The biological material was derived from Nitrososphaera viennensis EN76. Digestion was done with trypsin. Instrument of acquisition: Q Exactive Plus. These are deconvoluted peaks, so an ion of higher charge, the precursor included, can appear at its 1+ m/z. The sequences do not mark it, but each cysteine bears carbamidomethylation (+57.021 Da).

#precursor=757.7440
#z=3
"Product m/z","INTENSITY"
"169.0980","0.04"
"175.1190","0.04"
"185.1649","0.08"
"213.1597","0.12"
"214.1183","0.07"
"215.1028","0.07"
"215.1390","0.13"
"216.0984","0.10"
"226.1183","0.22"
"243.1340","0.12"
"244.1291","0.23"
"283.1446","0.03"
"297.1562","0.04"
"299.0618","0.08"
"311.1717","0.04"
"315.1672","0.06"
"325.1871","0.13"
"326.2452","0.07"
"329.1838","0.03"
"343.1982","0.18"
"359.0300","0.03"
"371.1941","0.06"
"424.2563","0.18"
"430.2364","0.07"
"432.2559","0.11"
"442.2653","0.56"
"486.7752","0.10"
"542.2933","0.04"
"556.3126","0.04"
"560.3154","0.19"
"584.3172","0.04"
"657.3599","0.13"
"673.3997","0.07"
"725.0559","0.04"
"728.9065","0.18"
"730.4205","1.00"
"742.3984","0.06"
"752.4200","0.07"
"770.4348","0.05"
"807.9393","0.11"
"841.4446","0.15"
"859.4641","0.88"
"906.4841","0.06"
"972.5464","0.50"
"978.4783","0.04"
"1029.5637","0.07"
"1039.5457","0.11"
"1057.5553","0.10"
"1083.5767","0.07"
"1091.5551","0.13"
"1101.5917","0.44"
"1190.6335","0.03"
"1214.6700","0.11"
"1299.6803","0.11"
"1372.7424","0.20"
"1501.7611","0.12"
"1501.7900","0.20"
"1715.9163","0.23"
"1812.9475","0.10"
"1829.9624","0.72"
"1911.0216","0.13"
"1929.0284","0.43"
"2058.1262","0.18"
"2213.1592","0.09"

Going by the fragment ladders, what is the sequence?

The uncharged mass of the precursor at m/z 757.7440 (3+) is 2270.210 Da.

Reading the y ions from the C-terminus, with water plus a proton (19.018) as the start:
y? 432.2559: +413.2381 = an open gap
y? 560.3154: +128.0595 = Q
y? 673.3997: +113.0843 = L/I
y? 730.4205: +57.0208 = G
y? 859.4641: +129.0436 = E
y? 972.5464: +113.0823 = L/I
y? 1101.5917: +129.0453 = E
y? 1214.6700: +113.0783 = L/I
y? 1372.7424: +158.0724 = a gap consistent with A + S, or G + T
y? 1501.7900: +129.0476 = E
y? 1715.9163: +214.1263 = a gap consistent with L/I + T
y? 1829.9624: +114.0461 = N
y? 1929.0284: +99.0660 = V
Last y -> MH+ (whole peptide): 342.19 = a gap consistent with R + W

b ladder from the N-terminus, baseline proton = 1.007:
b2 215.1028: +214.0955 = a gap consistent with D + V
b3 343.1982: +128.0954 = K
b4 442.2653: +99.0671 = V
b5 556.3126: +114.0473 = N
b6 657.3599: +101.0473 = T
b7 770.4348: +113.0749 = L/I
b? 1057.5553: +287.1205 = a gap consistent with T + W
b? 1299.6803: +242.1250 = a gap consistent with E + L/I, or K + N

Sequence with mass gaps: <214.0955>KVNTLE<158.0724>LELEGLQ<413.2381>. Mass does not tell L from I, so L stands for either.

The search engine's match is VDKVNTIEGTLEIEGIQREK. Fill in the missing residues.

VD weighs 214.095, for the gap of 214.0955.
GT weighs 158.069, for the gap of 158.0724.
REK weighs 413.239, for the gap of 413.2381.
The whole peptide comes to 2270.212 Da, against 2270.210 measured.

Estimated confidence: 99%
Labelled peaks: 214.1183 [int. VN], 215.1028 [b2], 215.1390 [int. TI], 216.0984 [int. NT], 243.1340 [int. IE], 244.1291 [int. DK], 297.1562 [int. VNT-H2O], 315.1672 [int. VNT], 325.1871 [b3-H2O], 329.1838 [b6++], 343.1982 [b3], 424.2563 [b4-H2O], 430.2364 [y7++], 432.2559 [y3], 442.2653 [b4], 486.7752 [y8++], 542.2933 [y9-H2O++], 556.3126 [b5], 560.3154 [y4], 657.3599 [b6], 673.3997 [y5], 730.4205 [y6], 742.3984 [y13-H2O++], 770.4348 [b7], 807.9393 [y14++], 841.4446 [y7-H2O], 859.4641 [y7], 906.4841 [y16-H2O++], 972.5464 [y8], 1029.5637 [a10], 1039.5457 [b10-H2O], 1057.5553 [b10], 1083.5767 [y9-H2O], 1101.5917 [y9], 1214.6700 [y10], 1299.6803 [b12], 1372.7424 [y12], 1501.7900 [y13], 1715.9163 [y15], 1812.9475 [y16-NH3], 1829.9624 [y16], 1911.0216 [y17-H2O], 1929.0284 [y17]